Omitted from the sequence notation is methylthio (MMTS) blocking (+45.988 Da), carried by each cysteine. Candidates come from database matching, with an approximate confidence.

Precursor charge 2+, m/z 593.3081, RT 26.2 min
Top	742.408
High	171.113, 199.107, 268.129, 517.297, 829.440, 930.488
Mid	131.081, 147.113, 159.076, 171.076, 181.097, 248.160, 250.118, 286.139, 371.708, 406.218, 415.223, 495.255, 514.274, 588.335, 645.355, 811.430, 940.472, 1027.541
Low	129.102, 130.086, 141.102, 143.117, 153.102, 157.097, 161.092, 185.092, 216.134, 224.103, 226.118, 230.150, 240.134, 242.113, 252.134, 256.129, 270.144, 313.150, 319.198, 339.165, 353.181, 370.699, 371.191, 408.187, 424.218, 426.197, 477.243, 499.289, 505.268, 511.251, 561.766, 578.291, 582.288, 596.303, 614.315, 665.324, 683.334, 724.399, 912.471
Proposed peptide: SAPTSPGAPTATK
ID confidence: 0.99
PTMs: none; Elemental formula: C50H84N14O19; Theoretical neutral mass: 1184.6037 Da; Precursor mass error: -1.7 ppm; Intensity explained: 90%; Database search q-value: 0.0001; Neutral mass: 1184.602 Da; Residues the ladder does not order: S1-A2, P9-T10
Identified fragments: 129.102 [y(1)-H2O] | 130.086 [y(1)-NH3] | 131.081 [a(2)] | 147.113 [y(1)] | 157.097 [internal SP-CO] | 159.076 [b(2)] | 171.113 [internal PT-CO] | 181.097 [internal PT-H2O] | 185.092 [internal SP] | 199.107 [internal PT] | 224.103 [internal SPG-H2O] | 226.118 [internal PGA] | 230.150 [y(2)-H2O] | 242.113 [internal SPG] | 248.160 [y(2)] | 252.134 [internal APT-H2O] | 256.129 [b(3)] | 268.129 [internal PTS-H2O] | 270.144 [internal APT] | 286.139 [internal PTS] | 313.150 [internal SPGA] | 319.198 [y(3)] | 339.165 [b(4)-H2O] | 371.191 [internal PTAT] | 371.708 [y(8)++] | 406.218 [y(9)-H2O++] | 415.223 [y(9)++] | 424.218 [internal PGAPT] | 426.197 [b(5)-H2O] | 495.255 [internal PGAPTA] | 499.289 [y(5)-H2O] | 505.268 [y(11)-H2O++] | 511.251 [internal PTSPGA] | 514.274 [y(11)++] | 517.297 [y(5)] | 588.335 [y(6)] | 645.355 [y(7)] | 724.399 [y(8)-H2O] | 742.408 [y(8)] | 811.430 [y(9)-H2O] | 829.440 [y(9)] | 912.471 [y(10)-H2O] | 930.488 [y(10)] | 1027.541 [y(11)]

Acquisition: Sample origin: Marchantia polymorpha. The protease used was trypsin. The instrument in this experiment was Orbitrap Exploris 480; ions were fragmented by HCD.